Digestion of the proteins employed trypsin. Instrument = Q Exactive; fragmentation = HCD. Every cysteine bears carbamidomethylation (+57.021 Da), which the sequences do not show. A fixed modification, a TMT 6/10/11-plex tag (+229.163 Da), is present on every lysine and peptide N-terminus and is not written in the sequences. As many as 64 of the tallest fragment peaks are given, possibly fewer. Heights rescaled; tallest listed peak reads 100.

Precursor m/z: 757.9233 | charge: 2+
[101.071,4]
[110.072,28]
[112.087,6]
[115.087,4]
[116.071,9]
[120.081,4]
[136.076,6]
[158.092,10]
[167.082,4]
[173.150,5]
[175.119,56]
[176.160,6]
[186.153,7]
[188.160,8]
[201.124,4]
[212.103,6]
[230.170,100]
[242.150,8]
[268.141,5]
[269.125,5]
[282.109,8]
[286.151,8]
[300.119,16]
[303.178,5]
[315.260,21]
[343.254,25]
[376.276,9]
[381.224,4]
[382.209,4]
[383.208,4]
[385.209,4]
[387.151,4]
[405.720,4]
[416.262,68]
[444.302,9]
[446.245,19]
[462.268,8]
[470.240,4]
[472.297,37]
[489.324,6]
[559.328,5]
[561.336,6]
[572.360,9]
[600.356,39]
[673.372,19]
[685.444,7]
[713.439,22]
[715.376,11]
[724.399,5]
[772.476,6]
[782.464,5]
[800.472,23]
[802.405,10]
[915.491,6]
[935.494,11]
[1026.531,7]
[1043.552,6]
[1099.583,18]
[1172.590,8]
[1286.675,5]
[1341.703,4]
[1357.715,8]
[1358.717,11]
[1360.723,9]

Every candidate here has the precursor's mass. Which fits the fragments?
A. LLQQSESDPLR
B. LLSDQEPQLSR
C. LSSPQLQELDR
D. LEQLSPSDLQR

Choose D, LEQLSPSDLQR.

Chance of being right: 99%
What each peak is:
  101.071 Q immonium
  112.087 R-NH3 immonium
  158.092 y1-NH3
  175.119 y1
  201.124 internal LS
  230.170 intact tag
  242.150 internal QL
  282.109 internal PSD-H2O
  286.151 y2-NH3
  300.119 internal PSD
  303.178 y2
  315.260 a1
  343.254 b1
  385.209 internal LSPS
  387.151 internal SPSD
  416.262 y3
  444.302 a2
  472.297 b2
  572.360 a3
  600.356 b3
  685.444 a4
  713.439 b4
  715.376 y6
  772.476 a5
  782.464 b5-H2O
  800.472 b5
  802.405 y7
  915.491 y8
  1026.531 y9-NH3
  1043.552 y9
  1099.583 b8
  1172.590 y10